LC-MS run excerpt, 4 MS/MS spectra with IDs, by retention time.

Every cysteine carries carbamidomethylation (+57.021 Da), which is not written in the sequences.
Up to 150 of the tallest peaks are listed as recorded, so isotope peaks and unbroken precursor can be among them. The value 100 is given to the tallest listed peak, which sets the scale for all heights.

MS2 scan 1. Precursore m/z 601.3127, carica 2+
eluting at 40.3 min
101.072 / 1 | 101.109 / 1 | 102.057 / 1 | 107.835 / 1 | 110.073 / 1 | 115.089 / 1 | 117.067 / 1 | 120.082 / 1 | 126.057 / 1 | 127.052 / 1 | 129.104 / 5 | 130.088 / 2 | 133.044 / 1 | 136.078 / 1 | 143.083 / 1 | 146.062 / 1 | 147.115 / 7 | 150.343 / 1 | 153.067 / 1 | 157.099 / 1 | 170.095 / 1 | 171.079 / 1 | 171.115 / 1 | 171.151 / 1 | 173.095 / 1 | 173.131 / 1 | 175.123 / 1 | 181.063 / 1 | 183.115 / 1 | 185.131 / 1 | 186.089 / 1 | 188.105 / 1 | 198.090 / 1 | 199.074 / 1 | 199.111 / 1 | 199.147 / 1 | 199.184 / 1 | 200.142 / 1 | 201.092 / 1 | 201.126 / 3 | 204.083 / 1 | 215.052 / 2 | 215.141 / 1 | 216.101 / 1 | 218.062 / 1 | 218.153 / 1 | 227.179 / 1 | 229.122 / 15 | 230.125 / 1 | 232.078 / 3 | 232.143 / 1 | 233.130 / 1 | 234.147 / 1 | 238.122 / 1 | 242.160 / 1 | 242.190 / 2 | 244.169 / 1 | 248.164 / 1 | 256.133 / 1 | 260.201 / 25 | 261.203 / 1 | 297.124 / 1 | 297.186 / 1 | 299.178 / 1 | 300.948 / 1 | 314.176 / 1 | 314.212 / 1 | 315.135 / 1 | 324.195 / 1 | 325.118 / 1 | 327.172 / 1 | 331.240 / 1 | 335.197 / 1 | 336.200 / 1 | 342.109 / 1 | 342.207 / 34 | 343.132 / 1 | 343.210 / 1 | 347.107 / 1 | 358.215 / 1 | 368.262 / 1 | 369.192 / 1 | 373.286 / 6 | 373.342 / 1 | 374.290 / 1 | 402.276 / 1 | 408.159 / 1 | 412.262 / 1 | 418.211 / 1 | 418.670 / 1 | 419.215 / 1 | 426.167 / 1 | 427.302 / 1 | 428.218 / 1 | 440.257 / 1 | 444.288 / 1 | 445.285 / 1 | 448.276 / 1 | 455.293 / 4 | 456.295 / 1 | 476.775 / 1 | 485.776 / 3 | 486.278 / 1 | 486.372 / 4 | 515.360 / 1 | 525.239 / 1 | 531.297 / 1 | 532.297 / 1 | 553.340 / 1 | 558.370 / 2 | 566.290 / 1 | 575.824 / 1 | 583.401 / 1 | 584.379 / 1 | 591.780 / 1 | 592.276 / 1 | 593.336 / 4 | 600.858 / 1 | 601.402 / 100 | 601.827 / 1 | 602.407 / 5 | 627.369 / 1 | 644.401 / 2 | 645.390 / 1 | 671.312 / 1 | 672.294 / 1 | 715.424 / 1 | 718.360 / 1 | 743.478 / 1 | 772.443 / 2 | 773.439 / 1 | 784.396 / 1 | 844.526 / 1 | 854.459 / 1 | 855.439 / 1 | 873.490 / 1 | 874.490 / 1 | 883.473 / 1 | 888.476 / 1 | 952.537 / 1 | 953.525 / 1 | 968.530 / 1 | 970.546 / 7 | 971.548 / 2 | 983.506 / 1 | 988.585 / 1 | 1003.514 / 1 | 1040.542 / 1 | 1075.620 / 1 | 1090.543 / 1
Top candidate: ACPTGALLGEGR
Reliability: 90%
Could also be: none close
Ions assigned: E immonium 102.057, C(cam) immonium 133.044, y1 175.123, a2 204.083, b2 232.078, y2 232.143, y7^2 358.215, y4 418.211, y4 13C 419.215, y10-H2O^2 476.775, y10^2 485.776, y10^2 13C 486.278, y5 531.297, y5 13C 532.297, y7 715.424, y8 772.443, y8 13C 773.439, y9 873.490, y9 13C 874.490, y10-H2O 952.537, y10-NH3 953.525, y10 970.546, y10 13C 971.548

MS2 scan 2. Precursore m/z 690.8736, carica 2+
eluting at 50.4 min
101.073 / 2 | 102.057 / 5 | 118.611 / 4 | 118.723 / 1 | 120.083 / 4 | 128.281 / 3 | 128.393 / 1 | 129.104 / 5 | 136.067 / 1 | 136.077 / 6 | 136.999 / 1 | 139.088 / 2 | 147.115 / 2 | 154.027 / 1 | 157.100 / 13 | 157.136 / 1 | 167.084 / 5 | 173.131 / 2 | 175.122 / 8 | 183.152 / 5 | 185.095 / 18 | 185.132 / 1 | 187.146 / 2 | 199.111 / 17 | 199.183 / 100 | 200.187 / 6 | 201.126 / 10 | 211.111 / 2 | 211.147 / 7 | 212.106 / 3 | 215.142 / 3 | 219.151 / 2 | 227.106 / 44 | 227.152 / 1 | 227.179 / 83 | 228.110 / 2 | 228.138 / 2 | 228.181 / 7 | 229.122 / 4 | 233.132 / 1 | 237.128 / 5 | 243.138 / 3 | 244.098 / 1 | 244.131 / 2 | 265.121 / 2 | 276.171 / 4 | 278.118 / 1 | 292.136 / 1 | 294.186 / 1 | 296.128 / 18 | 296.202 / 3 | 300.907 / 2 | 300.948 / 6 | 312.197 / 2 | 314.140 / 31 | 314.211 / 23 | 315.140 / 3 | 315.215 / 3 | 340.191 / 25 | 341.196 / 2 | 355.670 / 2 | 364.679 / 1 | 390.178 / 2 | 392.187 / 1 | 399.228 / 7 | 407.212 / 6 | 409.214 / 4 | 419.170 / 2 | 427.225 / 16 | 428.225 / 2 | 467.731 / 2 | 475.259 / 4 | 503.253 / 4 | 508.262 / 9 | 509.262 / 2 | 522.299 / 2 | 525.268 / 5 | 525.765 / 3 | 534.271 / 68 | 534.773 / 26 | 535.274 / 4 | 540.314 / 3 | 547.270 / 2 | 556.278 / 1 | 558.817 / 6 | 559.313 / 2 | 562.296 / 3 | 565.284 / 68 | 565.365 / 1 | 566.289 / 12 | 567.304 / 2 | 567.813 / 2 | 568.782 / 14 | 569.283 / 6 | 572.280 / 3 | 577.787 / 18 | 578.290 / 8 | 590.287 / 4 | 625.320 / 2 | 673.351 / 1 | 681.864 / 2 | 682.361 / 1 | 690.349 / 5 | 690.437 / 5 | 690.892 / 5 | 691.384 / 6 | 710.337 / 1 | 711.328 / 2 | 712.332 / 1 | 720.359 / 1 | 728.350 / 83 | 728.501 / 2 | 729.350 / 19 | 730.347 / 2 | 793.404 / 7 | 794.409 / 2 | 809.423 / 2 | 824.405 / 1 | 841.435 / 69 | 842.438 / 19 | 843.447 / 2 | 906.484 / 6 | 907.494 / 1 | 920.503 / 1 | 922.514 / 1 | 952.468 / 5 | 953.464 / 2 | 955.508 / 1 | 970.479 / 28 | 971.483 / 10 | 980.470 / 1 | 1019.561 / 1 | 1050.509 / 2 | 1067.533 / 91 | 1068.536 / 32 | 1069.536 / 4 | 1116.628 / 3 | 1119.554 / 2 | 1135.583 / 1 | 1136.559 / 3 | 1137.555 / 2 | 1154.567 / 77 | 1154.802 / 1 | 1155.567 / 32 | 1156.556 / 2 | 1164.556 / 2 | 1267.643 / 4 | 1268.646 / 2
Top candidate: LLSPELYGTMTR
Reliability: 99%
Could also be: none close
Ions assigned: E immonium 102.057, Y immonium 136.077, internal-SP-CO 157.100, internal-SP-H2O 167.084, internal-LS-CO 173.131, y1 175.122, internal-SP 185.095, internal-PE-CO 199.111, a2 199.183, a2 13C 200.187, internal-LS 201.126, internal-EL-CO 215.142, internal-PE 227.106, b2 227.179, internal-PE 13C 228.110, b2 13C 228.181, internal-EL 243.138, y2 276.171, internal-SPE-H2O 296.128, b3-H2O 296.202, internal-SPE 314.140, b3 314.211, internal-SPE 13C 315.140, b3 13C 315.215, internal-PEL 340.191, internal-PEL 13C 341.196, y6-H2O^2 355.670, y6^2 364.679, y3 407.212, internal-LSPE 427.225, internal-LSPE 13C 428.225, internal-PELY 503.253, y4 508.262, y4 13C 509.262, b5-H2O 522.299, y9-H2O^2 525.268, y9-H2O^2 13C 525.765, y9^2 534.271, y9^2 13C 534.773, y9^2 13C2 535.274, b5 540.314, y5-H2O 547.270, y5 565.284, y5 13C 566.289, y10-H2O^2 568.782, y10-H2O^2 13C 569.283, y10^2 577.787, y10^2 13C 578.290, y11-H2O^2 625.320, precursor-H2O^2 681.864, precursor-H2O^2 13C 682.361, y6-H2O 710.337, y6-NH3 711.328, y6-NH3 13C 712.332, y6 728.350, y6 13C 729.350, y6 13C2 730.347, y7-NH3 824.405, y7 841.435, y7 13C 842.438, y7 13C2 843.447, y8-H2O 952.468, y8-H2O 13C 953.464, y8 970.479, y8 13C 971.483, y9-NH3 1050.509, y9 1067.533, y9 13C 1068.536, y9 13C2 1069.536, y10-H2O 1136.559, y10-H2O 13C 1137.555, y10 1154.567, y10 13C 1155.567, y11 1267.643, y11 13C 1268.646

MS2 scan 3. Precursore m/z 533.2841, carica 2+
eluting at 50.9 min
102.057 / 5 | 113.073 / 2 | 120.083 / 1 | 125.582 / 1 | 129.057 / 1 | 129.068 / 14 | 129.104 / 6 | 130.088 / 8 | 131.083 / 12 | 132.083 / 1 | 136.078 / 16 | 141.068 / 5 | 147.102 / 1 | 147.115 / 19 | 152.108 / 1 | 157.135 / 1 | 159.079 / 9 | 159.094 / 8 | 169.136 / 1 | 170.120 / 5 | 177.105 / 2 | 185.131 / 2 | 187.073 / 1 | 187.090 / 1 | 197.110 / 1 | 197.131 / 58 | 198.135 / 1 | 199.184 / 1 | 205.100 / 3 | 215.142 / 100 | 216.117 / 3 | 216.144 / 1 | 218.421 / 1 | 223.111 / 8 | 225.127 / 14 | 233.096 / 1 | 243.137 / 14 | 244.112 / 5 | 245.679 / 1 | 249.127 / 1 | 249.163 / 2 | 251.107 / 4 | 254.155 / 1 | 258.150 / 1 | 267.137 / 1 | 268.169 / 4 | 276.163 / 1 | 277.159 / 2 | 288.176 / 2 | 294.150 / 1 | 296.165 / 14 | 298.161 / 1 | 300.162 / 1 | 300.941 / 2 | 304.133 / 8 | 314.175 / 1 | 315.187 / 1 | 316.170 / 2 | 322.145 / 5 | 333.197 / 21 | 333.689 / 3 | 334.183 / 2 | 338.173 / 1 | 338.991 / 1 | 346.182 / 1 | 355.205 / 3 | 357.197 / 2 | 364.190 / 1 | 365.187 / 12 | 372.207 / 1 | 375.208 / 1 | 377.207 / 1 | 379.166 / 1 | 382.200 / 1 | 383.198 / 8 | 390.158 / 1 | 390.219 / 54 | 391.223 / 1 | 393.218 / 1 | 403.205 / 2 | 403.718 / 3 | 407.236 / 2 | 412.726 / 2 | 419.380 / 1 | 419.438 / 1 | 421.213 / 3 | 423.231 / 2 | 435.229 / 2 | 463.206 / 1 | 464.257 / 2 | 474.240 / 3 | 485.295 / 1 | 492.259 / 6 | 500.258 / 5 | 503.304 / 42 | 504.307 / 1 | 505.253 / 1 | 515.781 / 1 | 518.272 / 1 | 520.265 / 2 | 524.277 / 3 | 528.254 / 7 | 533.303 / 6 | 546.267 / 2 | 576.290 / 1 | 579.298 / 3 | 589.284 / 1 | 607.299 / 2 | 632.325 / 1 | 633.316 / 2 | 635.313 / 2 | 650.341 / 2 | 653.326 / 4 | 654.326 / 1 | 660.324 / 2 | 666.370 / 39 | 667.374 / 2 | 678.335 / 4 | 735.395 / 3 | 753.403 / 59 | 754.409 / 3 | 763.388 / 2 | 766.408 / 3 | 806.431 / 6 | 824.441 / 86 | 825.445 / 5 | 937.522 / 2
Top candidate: EGLLETFEK
Reliability: 90%
Could also be: none close
Ions assigned: a1 102.057, F immonium 120.083, y1-H2O 129.104, y1-NH3 130.088, y1 147.115, a2 159.079, b2 187.073, y2-H2O 258.150, y2 276.163, b3 300.162, y3 423.231, y4 524.277, y5-H2O 635.313, y5 653.326, y5 13C 654.326, y6 766.408
Another precursor seems to contribute: EIASYLGWK/2 at m/z 533.79, with b2 243.137, b3 314.175, y2 333.197, y3 390.219, y4 503.304, y5 666.370, y6 753.403, y7 824.441, y8 937.522

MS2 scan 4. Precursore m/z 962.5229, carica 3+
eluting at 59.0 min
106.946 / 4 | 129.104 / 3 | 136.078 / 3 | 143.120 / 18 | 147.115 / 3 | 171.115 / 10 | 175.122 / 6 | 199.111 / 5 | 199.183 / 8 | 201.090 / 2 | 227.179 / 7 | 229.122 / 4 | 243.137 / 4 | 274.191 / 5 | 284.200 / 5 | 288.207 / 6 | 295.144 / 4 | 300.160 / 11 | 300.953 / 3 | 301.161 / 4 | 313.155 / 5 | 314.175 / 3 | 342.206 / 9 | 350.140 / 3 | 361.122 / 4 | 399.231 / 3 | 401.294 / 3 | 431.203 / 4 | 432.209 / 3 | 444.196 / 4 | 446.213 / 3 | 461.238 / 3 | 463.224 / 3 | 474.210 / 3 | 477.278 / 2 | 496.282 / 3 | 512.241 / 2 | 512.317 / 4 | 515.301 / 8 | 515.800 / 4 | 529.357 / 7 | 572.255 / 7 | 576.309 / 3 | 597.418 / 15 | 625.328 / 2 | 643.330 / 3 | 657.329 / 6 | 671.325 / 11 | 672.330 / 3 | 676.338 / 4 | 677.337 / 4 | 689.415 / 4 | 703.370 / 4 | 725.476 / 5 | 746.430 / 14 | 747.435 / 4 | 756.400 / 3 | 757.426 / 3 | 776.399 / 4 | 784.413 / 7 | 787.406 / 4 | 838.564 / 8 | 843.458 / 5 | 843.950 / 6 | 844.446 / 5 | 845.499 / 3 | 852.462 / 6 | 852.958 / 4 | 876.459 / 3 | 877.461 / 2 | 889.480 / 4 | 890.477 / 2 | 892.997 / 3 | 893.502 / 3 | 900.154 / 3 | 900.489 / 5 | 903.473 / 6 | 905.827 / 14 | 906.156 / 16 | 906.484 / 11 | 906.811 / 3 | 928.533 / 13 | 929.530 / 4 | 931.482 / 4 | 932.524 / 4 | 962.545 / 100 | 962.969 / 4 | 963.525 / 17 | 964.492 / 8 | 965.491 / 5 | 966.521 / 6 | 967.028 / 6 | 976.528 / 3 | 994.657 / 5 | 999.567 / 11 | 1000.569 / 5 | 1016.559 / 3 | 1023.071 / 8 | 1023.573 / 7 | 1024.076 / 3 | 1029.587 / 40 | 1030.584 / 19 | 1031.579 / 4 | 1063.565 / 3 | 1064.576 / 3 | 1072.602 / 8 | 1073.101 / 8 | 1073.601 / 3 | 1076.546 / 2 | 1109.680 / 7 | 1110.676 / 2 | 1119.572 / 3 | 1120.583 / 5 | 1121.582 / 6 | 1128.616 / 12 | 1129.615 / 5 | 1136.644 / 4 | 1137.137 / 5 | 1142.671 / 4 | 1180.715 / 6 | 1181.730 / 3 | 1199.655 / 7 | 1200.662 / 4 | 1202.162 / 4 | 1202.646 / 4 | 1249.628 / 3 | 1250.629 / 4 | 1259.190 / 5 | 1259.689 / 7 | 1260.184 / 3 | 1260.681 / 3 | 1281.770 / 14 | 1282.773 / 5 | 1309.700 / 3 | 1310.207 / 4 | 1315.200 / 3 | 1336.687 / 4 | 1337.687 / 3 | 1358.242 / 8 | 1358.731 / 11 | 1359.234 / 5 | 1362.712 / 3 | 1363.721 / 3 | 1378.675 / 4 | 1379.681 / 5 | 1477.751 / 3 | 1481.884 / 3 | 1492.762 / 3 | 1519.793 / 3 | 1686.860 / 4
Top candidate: AVPTNMQVIFVGDKDQLPSVGPGQFLK
Reliability: 99%
Could also be: none close
Ions assigned: y1-H2O 129.104, a2 143.120, y1 147.115, b2 171.115, internal-PTN-H2O 295.144, internal-PTN 313.155, internal-PTNM 444.196, y10^2 515.301, y10^2 13C 515.800, internal-PTNMQ 572.255, internal-PTNMQV 671.325, internal-PTNMQV 13C 672.330, y6 689.415, y7 746.430, y7 13C 747.435, y14^2 757.426, y16^2 843.458, y8 845.499, y17^2 892.997, y17^2 13C 893.502, y25^3 905.827, y25^3 13C 906.156, y25^3 13C2 906.484, y25^3 13C3 906.811, y9 932.524, y18^2 966.521, y18^2 13C 967.028, y19^2 1023.071, y19^2 13C 1023.573, y19^2 13C2 1024.076, y10 1029.587, y10 13C 1030.584, y10 13C2 1031.579, y20^2 1072.602, y20^2 13C 1073.101, y20^2 13C2 1073.601, y21^2 1136.644, y21^2 13C 1137.137, y11 1142.671, y22^2 1202.162, y23^2 1259.190, y23^2 13C 1259.689, y23^2 13C2 1260.184, y23^2 13C3 1260.681, y24^2 1309.700, y24^2 13C 1310.207, y25^2 1358.242
Another precursor seems to contribute: DLAMLEEGVSTVTADDVR/2 at m/z 960.98, with y1 175.122, b2 229.122, y2 274.191, b3 300.160, b4 431.203, y6 676.338, y8 876.459, y11 1119.572

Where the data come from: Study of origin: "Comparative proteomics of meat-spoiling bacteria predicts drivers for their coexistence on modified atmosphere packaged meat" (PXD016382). Digested with trypsin. Fragmentation was carried out by HCD, with Q Exactive HF-X as the instrument.